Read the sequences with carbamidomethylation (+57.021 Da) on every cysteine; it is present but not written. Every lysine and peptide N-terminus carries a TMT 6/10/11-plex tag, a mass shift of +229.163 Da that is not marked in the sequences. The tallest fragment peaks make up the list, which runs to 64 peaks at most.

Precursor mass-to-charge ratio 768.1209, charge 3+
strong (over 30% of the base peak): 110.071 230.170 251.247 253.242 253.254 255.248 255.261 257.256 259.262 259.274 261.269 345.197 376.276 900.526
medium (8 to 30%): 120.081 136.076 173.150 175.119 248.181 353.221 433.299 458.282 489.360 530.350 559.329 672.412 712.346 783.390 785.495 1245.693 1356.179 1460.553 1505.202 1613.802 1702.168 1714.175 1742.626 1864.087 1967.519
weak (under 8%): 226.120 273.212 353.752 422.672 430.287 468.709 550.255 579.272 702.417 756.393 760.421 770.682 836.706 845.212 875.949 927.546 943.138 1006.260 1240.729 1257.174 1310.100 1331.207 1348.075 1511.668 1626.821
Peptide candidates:
1. DLTLIDPDDKTQLK, 0.90
PTMs: only the fixed ones
Chemical formula: C94[13C]12H179N20[15N]3O32
Error: +0.4 ppm
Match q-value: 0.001
Precursor neutral mass: 2301.341 Da
Order not shown by the fragments: P7-Q12
Peak annotations: cleaved tag (230.170), b1 (345.197), y1 (376.276), a2 (430.287), b2 (458.282), y2 (489.360), b3 (559.329), b4 (672.412), b5 (785.495), b6 (900.526)

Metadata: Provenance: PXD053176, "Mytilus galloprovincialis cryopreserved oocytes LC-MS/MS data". This sample is of Mytilus galloprovincialis origin. Recorded for this sample: material: oocytes; multiplexed conditions: seawater control, DMSO 1.5 M, ethylene glycol 1.5 M, each cryoprotectant with flash freezing or monitored slow freezing; fraction: 4. Enzyme: trypsin. Spectra from LTQ Orbitrap Elite.